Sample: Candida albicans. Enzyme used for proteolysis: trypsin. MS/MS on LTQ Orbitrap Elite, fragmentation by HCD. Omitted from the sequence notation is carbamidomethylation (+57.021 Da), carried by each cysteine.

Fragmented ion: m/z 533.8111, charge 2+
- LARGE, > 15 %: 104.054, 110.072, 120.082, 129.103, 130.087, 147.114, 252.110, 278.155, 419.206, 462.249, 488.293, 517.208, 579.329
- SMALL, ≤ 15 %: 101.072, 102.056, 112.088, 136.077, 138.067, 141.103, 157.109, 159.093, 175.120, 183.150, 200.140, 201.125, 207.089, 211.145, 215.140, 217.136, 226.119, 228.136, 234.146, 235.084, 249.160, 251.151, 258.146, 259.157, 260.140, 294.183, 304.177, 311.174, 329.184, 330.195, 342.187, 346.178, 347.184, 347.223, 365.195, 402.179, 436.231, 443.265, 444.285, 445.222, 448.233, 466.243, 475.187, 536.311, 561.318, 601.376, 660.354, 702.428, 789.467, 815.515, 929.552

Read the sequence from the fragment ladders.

Precursor m/z = 533.8111, charge = 2+, neutral mass = 1065.608 Da.

For the y series, read from the C-terminus and start from water plus a proton (19.018):
y1 147.114: +128.096 = K
y2 278.155: +131.041 = M
y4 488.293: +210.138 = a gap that could be L/I + P
y5 601.376: +113.083 = L/I
y6 702.428: +101.052 = T
y7 815.515: +113.087 = L/I
y8 929.552: +114.037 = N
Subtracting the last y ion from MH+: 137.06 = H

b ions, from the N-terminus, starting at a proton (1.007):
b2 252.110: +251.103 = a gap that could be H + N
b3 365.195: +113.085 = L/I
b4 466.243: +101.048 = T
b5 579.329: +113.086 = L/I
b7 789.467: +210.138 = a gap that could be L/I + P
Last b ion to MH+ minus water: 259.14 = a gap that could be K + M

Putting the steps together: HNLTL<210.138>MK. This is not a full sequence. L = Leu or Ile.

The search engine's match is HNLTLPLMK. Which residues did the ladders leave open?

210.138 = PL (calculated 210.137)
Total: 1065.600 Da calculated, 1065.608 Da from the precursor.

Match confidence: 0.99
What each peak is: y1+ at 147.114, y2+ at 278.155, y4+ at 488.293, y5+ at 601.376, y6+ at 702.428, y7+ at 815.515, y8+ at 929.552, b2+ at 252.110, b3+ at 365.195, b4+ at 466.243, b5+ at 579.329, b7+ at 789.467, y1-H2O+ at 129.103, y1-NH3+ at 130.087, b2-NH3+ at 235.084, b3-H2O+ at 347.184, b4-H2O+ at 448.233, b5-H2O+ at 561.318, internal-LP-CO at 183.150, internal-NL-CO at 200.140, internal-LP at 211.145, internal-LT at 215.140, internal-NL at 228.136, internal-NLT-H2O at 311.174, internal-NLT at 329.184, internal-PLM at 342.187, M immonium at 104.054, H immonium at 110.072